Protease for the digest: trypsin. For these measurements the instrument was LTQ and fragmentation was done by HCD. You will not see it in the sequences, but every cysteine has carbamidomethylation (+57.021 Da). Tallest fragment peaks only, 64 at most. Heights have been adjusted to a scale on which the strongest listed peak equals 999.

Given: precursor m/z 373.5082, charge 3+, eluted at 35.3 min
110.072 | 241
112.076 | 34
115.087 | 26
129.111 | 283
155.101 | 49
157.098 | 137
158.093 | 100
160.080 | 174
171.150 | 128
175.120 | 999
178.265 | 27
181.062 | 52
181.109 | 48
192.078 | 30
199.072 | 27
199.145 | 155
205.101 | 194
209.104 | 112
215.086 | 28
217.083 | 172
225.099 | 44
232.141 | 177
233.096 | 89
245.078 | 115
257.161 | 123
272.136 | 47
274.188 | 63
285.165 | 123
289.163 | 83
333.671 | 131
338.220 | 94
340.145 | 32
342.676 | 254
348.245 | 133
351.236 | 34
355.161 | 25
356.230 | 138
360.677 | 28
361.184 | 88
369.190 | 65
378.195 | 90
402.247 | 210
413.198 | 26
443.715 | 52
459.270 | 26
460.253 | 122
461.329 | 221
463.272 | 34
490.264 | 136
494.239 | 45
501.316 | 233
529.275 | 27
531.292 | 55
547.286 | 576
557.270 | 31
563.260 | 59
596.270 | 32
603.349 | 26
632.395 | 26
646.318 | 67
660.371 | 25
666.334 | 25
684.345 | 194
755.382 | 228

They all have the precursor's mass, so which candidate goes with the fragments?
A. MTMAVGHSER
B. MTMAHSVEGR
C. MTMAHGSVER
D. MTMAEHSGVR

It's B: MTMAHSVEGR.

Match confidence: 99%
Explained peaks:
y1 175.120
y2 232.141
y3 361.184
y4 460.253
y5 547.286
y6 684.345
y6++ 342.676
y7 755.382
y7++ 378.195
y8++ 443.715
y9++ 494.239
b2 233.096
y1-NH3 158.093
y5-H2O 529.275
y6-H2O 666.334
y6-H2O++ 333.671
y7-H2O++ 369.190
b2-H2O 215.086
a2 205.101
internal AH-CO 181.109
internal AH 209.104
internal HS 225.099
internal MAH 340.145
imm H 110.072